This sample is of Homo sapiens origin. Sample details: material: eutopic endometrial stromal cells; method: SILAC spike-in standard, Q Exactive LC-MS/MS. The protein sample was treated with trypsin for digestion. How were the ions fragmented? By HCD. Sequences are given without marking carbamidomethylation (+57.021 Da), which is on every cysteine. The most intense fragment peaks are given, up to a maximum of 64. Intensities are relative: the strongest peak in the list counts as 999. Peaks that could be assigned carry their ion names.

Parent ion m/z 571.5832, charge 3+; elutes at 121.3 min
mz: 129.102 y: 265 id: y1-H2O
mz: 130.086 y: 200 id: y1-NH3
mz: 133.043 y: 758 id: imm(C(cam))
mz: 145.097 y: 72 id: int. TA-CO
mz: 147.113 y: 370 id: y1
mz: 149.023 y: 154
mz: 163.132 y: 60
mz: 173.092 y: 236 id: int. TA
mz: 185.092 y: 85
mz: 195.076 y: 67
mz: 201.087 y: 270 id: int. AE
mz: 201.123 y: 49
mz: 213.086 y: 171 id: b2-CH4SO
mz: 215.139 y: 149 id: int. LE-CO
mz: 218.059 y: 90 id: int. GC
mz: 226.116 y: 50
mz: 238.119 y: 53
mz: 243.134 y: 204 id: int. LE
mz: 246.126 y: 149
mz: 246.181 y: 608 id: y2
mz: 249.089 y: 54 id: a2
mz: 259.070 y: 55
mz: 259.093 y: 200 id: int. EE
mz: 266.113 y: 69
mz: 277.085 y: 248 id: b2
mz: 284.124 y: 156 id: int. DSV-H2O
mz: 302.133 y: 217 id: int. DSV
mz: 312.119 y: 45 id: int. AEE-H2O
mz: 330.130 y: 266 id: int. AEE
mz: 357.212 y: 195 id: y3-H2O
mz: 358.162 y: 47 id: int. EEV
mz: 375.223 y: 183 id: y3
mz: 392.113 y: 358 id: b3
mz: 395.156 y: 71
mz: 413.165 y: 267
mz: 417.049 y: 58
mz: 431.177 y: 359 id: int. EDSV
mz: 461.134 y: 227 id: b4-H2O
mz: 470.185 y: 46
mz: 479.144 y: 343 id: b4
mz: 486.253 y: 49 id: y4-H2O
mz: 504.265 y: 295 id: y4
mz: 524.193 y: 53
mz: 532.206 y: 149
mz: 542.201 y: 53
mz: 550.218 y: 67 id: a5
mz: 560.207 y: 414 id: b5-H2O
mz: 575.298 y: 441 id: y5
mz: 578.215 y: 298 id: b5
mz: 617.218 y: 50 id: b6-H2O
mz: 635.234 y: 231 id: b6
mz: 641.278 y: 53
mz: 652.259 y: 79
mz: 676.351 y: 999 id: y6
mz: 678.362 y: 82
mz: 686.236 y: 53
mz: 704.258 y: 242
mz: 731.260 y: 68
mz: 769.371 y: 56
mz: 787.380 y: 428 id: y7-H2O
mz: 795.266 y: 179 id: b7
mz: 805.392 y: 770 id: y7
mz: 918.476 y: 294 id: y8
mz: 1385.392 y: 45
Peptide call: M(+15.99)EDSVGCLETAEEVK (confidence 99%)
Modified residues: oxidation on M1 | Formula: C68H113N17O30S2 | Calculated mass: 1711.7281 Da | Mass error: -0.2 ppm | Backbone bonds with an ion: 13 of 14 | From protein: Myosin-9 (MYH9, P35579) | Location: 1373-1387 | Observed mass: 1711.728 Da | Order taken from the database: M1-E2